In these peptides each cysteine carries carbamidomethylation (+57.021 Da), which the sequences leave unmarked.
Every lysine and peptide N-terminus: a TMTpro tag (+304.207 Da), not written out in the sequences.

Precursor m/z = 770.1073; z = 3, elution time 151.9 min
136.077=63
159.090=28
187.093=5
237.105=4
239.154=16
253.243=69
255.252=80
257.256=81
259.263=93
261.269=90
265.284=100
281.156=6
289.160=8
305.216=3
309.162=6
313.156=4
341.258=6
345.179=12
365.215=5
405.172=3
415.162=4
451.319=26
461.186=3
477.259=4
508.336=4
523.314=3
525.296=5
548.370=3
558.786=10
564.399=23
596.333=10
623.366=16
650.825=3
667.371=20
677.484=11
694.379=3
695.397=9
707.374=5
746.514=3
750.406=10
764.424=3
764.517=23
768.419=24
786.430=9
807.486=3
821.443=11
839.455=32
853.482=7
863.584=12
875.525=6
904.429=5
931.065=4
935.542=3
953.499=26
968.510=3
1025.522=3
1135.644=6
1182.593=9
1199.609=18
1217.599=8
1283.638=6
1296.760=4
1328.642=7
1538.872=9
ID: YGAATANYTEVVSLLK
Match confidence: 99%
Other possibilities: none in contention
Mods: only the fixed ones | Error: +1.3 ppm | Matched intensity: 29% | Cleavages seen: 12 of 15 | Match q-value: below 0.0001 | Taxon: Cricetulus griseus | Order not fixed by the main ion series: Y1-G2, Y8-T9, E10-V11
Matched peaks:
451.319 y1
564.399 y2
677.484 y3
764.517 y4
863.584 y5
525.296 b2
596.333 b3
667.371 b4
768.419 b5
839.455 b6
953.499 b7
1217.599 b9
750.406 b5-H2O
821.443 b6-H2O
1328.642 b10-H2O
764.424 precursor-NH3³⁺
136.077 imm. Y

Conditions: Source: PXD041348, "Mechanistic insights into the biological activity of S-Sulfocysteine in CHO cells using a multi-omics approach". The material is from Cricetulus griseus. Recorded for this sample: run type: fraction series; strain: CHO-K1 GS; material: cells; extract: tryptic peptides, high pH reversed-phase fraction; fraction: fraction 3. Protein cleavage by trypsin. Note that the instrument was timsTOF Pro.